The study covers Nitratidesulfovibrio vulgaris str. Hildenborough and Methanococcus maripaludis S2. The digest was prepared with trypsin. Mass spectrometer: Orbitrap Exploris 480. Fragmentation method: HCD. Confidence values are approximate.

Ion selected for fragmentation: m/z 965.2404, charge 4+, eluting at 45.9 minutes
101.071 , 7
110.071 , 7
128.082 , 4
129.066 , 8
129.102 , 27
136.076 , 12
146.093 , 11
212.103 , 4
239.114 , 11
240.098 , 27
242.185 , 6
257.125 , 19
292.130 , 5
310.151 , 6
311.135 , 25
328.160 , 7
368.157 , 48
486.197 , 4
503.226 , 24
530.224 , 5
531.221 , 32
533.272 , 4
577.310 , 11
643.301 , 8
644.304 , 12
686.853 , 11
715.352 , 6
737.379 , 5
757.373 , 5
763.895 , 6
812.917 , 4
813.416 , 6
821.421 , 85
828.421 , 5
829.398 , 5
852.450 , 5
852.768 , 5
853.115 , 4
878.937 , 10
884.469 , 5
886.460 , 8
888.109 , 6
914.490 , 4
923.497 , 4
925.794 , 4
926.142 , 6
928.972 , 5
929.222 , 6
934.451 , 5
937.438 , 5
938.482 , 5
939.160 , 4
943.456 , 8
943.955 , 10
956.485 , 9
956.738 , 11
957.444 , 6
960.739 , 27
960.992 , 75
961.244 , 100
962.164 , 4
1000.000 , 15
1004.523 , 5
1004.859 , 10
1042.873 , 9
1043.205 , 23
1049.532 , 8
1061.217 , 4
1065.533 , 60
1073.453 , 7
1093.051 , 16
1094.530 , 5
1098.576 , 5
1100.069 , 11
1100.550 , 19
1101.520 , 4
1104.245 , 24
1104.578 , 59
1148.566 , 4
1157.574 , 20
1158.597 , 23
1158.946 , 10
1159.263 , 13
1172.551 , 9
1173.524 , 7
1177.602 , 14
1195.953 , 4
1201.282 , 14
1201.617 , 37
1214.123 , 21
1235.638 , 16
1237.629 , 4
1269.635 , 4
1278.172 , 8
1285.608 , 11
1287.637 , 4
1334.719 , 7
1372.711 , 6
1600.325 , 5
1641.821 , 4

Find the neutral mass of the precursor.
That works out to 3856.932 Da: (m/z − 1.00728) × 4.

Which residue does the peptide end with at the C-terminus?
Lysine (K).

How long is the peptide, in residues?
Peptide length = 34 residues.

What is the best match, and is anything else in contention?
QQAGYLADEDVLKIESVLEDPATHGIPSWMFNRK
P(correct): 99%

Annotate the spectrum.
101.071 = a1, 110.071 = Imm-H, 129.066 = internal-AG, 129.102 = y1-18, 136.076 = Imm-Y, 239.114 = b2-18, 240.098 = b2-17, 242.185 = internal-LK, 257.125 = b2, 292.130 = internal-AGY, 310.151 = b3-18, 311.135 = b3-17, 328.160 = b3, 368.157 = b4-17, 531.221 = b5-17, 533.272 = y8^2+, 577.310 = internal-PATHGI, 644.304 = b6-17, 686.853 = y11^2+, 715.352 = b7-17, 737.379 = y12^2+, 763.895 = b14-18^2+, 812.917 = y14-17^2+, 813.416 = y14-17^2+ iso1, 821.421 = y14^2+, 828.421 = b15-18^2+, 829.398 = b8-18, 852.450 = y22^3+, 878.937 = y15^2+, 934.451 = y16-18^2+, 943.456 = y16^2+, 943.955 = y16^2+ iso1, 960.739 = precursor-18^4+, 960.992 = precursor-17^4+, 961.244 = precursor-17^4+ iso1, 1000.000 = y17^2+, 1004.523 = y26^3+, 1004.859 = y26^3+ iso1, 1042.873 = y27^3+, 1043.205 = y27^3+ iso1, 1049.532 = y18^2+, 1065.533 = y8, 1073.453 = b10-18, 1093.051 = y19^2+, 1100.550 = b20-17^2+, 1104.245 = y29^3+, 1104.578 = y29^3+ iso1, 1148.566 = b21-18^2+, 1157.574 = b21^2+, 1158.597 = y30^3+, 1173.524 = b11-17, 1177.602 = y31^3+, 1201.282 = y32^3+, 1201.617 = y32^3+ iso1, 1214.123 = y21^2+, 1235.638 = y10, 1269.635 = y22-17^2+, 1278.172 = y22^2+, 1285.608 = b12-18, 1334.719 = y23^2+, 1372.711 = y11, 1641.821 = y14

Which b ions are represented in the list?
b2, b3 and b21.

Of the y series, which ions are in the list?
y8, y10, y11, y12, y14, y15, y16, y17, y18, y19, y21, y22, y23, y26, y27, y29, y30, y31 and y32.